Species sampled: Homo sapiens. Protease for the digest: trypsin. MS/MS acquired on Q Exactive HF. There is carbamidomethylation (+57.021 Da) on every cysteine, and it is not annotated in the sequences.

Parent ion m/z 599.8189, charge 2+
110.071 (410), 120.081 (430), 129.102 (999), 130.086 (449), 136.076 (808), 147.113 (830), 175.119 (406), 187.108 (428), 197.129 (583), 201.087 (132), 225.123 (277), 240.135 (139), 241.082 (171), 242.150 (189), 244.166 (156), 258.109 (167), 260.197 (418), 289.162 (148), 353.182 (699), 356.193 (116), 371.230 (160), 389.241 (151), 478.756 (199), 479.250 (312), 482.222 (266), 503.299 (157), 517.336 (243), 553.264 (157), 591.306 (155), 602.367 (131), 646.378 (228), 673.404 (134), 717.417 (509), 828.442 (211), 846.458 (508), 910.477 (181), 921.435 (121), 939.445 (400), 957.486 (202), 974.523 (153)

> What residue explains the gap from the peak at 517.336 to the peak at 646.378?
The spacing comes out at 129.042. That corresponds to glutamate (E), residue mass 129.043.

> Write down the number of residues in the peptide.
Number of residues: 10.

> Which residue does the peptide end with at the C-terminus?
K (lysine).

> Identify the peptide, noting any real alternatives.
[Gln->pyro-Glu]-QLQEAEKELK (confidence 99%)

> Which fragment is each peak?
129.10 is y1-H2O; 130.09 is y1-NH3; 147.11 is y1; 197.13 is a2; 201.09 is internal EA; 225.12 is b2; 242.15 is internal LQ; 258.11 is internal QE; 260.20 is y2; 353.18 is b3; 371.23 is y3-H2O; 389.24 is y3; 478.76 is y8-H2O++; 479.25 is y8-NH3++; 482.22 is b4; 517.34 is y4; 553.26 is b5; 591.31 is precursor-NH3++; 646.38 is y5; 717.42 is y6; 828.44 is y7-H2O; 846.46 is y7; 921.44 is b8-H2O; 939.45 is b8; 957.49 is y8-NH3; 974.52 is y8

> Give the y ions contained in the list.
y1, y2, y3, y4, y5, y6, y7 and y8.